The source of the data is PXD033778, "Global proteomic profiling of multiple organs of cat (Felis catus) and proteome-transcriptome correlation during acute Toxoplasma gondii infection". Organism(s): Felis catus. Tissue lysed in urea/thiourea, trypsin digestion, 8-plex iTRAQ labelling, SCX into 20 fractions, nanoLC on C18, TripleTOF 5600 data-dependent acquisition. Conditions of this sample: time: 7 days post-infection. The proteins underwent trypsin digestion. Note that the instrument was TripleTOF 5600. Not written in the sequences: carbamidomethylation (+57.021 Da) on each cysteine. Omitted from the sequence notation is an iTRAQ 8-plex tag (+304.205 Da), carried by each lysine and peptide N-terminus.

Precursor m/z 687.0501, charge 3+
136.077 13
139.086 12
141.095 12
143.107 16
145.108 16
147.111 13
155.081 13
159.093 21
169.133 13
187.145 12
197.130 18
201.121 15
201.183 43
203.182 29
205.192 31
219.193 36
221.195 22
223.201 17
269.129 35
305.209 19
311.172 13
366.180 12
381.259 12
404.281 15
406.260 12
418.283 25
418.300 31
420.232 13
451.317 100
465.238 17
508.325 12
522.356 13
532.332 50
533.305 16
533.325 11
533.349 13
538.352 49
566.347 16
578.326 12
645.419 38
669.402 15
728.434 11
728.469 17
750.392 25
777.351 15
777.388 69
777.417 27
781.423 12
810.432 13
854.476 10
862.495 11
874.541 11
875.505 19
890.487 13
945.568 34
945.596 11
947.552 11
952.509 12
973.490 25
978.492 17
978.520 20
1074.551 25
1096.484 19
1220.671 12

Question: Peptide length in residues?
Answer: It has 13 residues.

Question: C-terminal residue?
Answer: Lysine (K)

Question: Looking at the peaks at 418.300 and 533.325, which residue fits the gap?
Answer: Peak-to-peak difference 115.025; matches aspartate (D), residue mass 115.027.

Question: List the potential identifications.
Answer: LDEDLTTLGQMSK (90%)

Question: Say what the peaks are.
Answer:
b1 418.300
y1 451.317
b2 533.325
y2 538.352
y3 669.402
b4 777.388
y5 854.476
b5 890.487
b7-H2O 1074.551

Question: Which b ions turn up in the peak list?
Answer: b1, b2, b4 and b5.

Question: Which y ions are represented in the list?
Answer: y1, y2, y3 and y5.

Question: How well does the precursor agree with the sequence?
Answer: Error in ppm: +7.6 (calculated m/z 687.0449).